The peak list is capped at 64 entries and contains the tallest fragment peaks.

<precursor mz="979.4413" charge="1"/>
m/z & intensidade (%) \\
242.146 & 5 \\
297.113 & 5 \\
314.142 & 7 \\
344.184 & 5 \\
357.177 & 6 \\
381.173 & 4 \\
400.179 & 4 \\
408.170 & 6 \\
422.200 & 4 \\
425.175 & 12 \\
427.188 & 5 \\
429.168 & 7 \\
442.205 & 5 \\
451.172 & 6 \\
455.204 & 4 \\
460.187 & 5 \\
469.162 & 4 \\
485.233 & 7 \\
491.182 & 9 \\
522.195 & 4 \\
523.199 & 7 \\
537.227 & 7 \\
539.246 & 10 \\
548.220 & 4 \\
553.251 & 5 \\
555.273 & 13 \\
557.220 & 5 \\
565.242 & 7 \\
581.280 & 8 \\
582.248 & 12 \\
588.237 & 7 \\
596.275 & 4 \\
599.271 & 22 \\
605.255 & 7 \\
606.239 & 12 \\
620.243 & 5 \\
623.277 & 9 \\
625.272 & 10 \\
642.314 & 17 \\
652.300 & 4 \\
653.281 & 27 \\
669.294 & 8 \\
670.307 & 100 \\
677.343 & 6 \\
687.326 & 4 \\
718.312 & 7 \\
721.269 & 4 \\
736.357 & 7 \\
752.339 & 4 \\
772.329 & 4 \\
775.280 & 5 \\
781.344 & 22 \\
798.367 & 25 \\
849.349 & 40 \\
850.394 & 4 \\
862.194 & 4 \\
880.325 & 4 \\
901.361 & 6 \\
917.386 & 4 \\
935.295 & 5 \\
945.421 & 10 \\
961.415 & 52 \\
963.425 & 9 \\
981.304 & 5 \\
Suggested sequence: DQIQNAQY - very high
Mods: none; Calculated monoisotopic mass: 978.4407 Da; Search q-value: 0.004; Source protein: Heterogeneous nuclear ribonucleoprotein K (HNRNPK, P61978); Species: Homo sapiens; Measured neutral mass: 978.434 Da; Residues whose order the peaks leave open: D1-Q2
Ion assignments:
670.31,b6
961.42,precursor-H2O
653.28,b6-NH3
798.37,b7
781.34,b7-NH3
599.27,b5
642.31,a6
582.25,b5-NH3
606.24,y5-NH3
623.28,y5
485.23,b4
314.14,int. QNA
736.36,y6
357.18,b3
242.15,int. QI
442.21,int. QNAQ
381.17,y3
652.30,b6-H2O

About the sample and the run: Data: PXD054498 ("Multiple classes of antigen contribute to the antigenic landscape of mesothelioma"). The sample is from Homo sapiens. Conditions of this sample: material: pleural effusion cells; clinical group: epithelioid malignant pleural mesothelioma; extract: HLA class I peptides (W6/32 immunoprecipitation). Enzyme: none (no digestion step). The data come from Bruker Daltonics timsTOF series.